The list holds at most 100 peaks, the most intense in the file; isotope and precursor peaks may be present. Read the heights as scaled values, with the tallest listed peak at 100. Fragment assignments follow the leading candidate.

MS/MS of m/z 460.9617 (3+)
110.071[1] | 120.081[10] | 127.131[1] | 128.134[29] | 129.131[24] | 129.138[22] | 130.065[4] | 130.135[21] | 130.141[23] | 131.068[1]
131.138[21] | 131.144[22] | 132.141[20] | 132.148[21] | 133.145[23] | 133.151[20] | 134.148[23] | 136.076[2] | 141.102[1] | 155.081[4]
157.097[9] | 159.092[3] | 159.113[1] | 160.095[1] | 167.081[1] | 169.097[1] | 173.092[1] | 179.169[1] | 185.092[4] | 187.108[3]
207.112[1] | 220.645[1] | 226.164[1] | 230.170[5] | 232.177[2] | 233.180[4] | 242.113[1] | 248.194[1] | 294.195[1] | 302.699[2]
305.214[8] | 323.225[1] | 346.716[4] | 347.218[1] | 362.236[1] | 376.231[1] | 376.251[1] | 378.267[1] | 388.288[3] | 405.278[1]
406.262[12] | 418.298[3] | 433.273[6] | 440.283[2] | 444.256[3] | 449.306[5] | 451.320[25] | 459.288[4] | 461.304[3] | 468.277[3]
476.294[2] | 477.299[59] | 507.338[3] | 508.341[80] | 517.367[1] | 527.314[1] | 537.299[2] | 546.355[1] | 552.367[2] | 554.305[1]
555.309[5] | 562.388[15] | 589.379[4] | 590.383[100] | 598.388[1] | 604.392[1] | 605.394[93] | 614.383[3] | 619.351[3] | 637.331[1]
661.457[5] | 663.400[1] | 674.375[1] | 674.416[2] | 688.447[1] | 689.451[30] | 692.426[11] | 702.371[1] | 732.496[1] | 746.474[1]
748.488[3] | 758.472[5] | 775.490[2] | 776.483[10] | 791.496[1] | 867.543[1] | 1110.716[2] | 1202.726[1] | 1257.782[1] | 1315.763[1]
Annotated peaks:
| m/z | ion |
|---|---|
| 127.131 | reporter ion |
| 128.134 | reporter ion |
| 129.131 | reporter ion |
| 129.138 | reporter ion |
| 130.135 | reporter ion |
| 130.141 | reporter ion |
| 131.138 | reporter ion |
| 131.144 | reporter ion |
| 132.141 | reporter ion |
| 132.148 | reporter ion |
| 133.145 | reporter ion |
| 133.151 | reporter ion |
| 134.148 | reporter ion |
| 155.081 | int. PG |
| 157.097 | int. SP-CO |
| 159.113 | int. VS-CO |
| 167.081 | int. SP-H2O |
| 169.097 | int. VS-H2O |
| 185.092 | int. SP |
| 187.108 | int. VS |
| 226.164 | y1(2+) |
| 242.113 | int. SPG |
| 305.214 | cleaved tag |
| 346.716 | y4(2+) |
| 347.218 | y4(2+) iso1 |
| 378.267 | a1 |
| 406.262 | b1 |
| 449.306 | a2 |
| 451.320 | y1 |
| 459.288 | b2-H2O |
| 477.299 | b2 |
| 508.341 | y2 |
| 562.388 | a3 |
| 590.383 | b3 |
| 605.394 | y3 |
| 661.457 | a4 |
| 674.416 | y4-H2O |
| 689.451 | b4 |
| 692.426 | y4 |
| 748.488 | a5 |
| 758.472 | b5-H2O |
| 776.483 | b5 |
| 791.496 | y5 |
Peptide matches:
1. (tmtpro)-TALVSPGK(tmtpro) (prob. 0.99)
PTMs: a TMTpro tag on the N-terminus and a TMTpro tag on K8; Elemental formula: C50[13C]14H111N11[15N]4O17; Monoisotopic mass: 1379.8633 Da; Error: -0.1 ppm; Share of listed intensity explained: 87%; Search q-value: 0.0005; Protein: G protein-regulated inducer of neurite outgrowth 1 (Gprin1, A0A8I6AJM0); Residues: 502-509; Organism: Rattus norvegicus

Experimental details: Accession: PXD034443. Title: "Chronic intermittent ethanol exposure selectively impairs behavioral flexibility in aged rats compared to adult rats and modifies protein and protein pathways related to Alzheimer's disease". This one is from Rattus norvegicus. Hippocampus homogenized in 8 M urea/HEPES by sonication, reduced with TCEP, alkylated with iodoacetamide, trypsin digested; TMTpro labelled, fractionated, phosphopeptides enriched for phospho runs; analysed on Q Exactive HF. Sample conditions: material: hippocampus; time: aged (70 weeks old at start); tmt mix: ethanol gavage and water gavage rats; fraction: 13. Proteins were digested with trypsin. MS instrument: Q Exactive HF.